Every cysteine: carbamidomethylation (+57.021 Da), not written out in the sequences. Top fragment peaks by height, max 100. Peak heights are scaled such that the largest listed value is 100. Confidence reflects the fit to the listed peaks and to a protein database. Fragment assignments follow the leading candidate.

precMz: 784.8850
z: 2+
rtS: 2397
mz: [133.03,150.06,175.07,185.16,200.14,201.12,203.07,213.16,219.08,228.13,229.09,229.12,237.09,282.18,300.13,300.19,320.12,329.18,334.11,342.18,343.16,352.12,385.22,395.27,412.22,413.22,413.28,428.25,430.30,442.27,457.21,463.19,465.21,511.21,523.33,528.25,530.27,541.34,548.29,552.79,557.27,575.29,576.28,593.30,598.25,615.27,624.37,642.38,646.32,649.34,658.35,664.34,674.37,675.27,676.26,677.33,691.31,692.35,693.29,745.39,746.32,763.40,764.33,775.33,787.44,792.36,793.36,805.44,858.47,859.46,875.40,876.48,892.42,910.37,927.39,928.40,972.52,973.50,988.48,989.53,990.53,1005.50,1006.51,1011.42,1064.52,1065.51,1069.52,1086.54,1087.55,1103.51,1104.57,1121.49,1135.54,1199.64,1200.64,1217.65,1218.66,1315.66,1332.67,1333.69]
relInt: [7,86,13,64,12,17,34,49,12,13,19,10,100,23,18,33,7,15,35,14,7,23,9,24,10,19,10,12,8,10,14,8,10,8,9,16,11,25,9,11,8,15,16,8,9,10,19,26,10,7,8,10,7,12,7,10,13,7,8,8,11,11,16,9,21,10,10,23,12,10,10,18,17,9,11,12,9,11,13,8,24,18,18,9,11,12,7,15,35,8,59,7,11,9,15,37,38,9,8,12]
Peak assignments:
150.06,y1
237.09,y2
352.12,y3
465.21,y4
693.29,y6
764.33,y7
927.39,y8
213.16,b2
300.19,b3
413.28,b4
541.34,b5
642.38,b6
805.44,b7
876.48,b8
990.53,b9
1104.57,b10
1217.65,b11
1332.67,b12
219.08,y2-H2O
334.11,y3-H2O
675.27,y6-H2O
676.26,y6-NH3
746.32,y7-H2O
910.37,y8-NH3
1011.42,y9-NH3
282.18,b3-H2O
395.27,b4-H2O
523.33,b5-H2O
624.37,b6-H2O
787.44,b7-H2O
858.47,b8-H2O
859.46,b8-NH3
972.52,b9-H2O
973.50,b9-NH3
1087.55,b10-NH3
1199.64,b11-H2O
1200.64,b11-NH3
1315.66,b12-NH3
185.16,a2
175.07,int. DS-CO
200.14,int. NI-CO
201.12,int. IS
203.07,int. DS
228.13,int. NI
229.09,int. NN
229.12,int. ID
300.13,int. ANN
329.18,int. SLQ
342.18,int. NNI
343.16,int. NID
413.22,int. ANNI
442.27,int. ISLQ
457.21,int. NNID
463.19,int. YANN
928.40,y8 iso1
1218.66,b11 iso1
First choice: VISLQTYANNIDSM (0.99)
Precursor mass error: +0.2 ppm
Bonds covered: 12 of 13
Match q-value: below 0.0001
Precursor neutral mass: 1567.755 Da
Specificity: one end was not made by the enzyme

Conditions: The sample comes from Ferrimicrobium acidiphilum DSM 19497. Recorded for this sample: strain: DSM 19497; material: cells. The digesting enzyme was trypsin. Acquisition details: instrument Orbitrap Fusion, fragmentation HCD.